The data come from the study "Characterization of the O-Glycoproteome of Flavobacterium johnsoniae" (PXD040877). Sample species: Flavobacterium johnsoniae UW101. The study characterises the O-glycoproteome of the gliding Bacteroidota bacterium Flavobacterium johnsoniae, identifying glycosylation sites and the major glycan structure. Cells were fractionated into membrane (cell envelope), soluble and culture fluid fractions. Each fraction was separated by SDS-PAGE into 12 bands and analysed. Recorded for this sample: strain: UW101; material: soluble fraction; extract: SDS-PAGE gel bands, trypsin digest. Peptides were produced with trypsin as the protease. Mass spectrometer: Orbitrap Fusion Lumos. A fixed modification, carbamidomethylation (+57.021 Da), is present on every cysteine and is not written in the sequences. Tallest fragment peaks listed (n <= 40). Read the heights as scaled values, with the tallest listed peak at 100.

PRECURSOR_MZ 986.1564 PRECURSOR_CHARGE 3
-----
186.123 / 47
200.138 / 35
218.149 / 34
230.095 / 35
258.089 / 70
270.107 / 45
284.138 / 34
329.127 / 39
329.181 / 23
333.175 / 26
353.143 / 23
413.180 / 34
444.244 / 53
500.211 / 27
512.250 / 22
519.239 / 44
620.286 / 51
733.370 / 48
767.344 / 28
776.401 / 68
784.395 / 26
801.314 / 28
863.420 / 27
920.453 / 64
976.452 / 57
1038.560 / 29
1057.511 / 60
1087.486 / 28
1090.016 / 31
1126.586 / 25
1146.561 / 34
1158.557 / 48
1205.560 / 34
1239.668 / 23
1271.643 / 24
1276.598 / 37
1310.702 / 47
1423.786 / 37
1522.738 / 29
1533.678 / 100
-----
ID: GKSPWEVKVDIAIPCATQNELTGEDAK
Conf.: very high, 99%
Could also be: -
Mods: only the fixed ones
Calculated mass: 2955.4648 Da
Precursor mass error: -5.9 ppm
Cleavages seen: 14 of 26
From protein: Glutamate dehydrogenase (Fjoh_0708, A5FM33)
Residues: 306-332
Species: Flavobacterium johnsoniae
Neutral mass: 2955.447 Da
Stretches of unproven order: G1-K2, S3-V7, K8-D10, P14-C15, T17-Q18, N19-E20, G23-E24, A26-K27
Peaks accounted for: 218.149 = y2 | 333.175 = y3 | 519.239 = y5 | 620.286 = y6 | 733.370 = y7 | 976.452 = y9 | 1205.560 = y11 | 1276.598 = y12 | 1533.678 = y14 | 767.344 = y14++ | 186.123 = b2 | 784.395 = b7 | 1126.586 = b10 | 1239.668 = b11 | 1310.702 = b12 | 1423.786 = b13 | 200.138 = y2-H2O | 1087.486 = y10-NH3 | 230.095 = internal PC-CO | 258.089 = internal PC | 284.138 = internal PW | 329.127 = internal PCA | 413.180 = internal PWE | 500.211 = internal SPWE | 512.250 = internal PWEV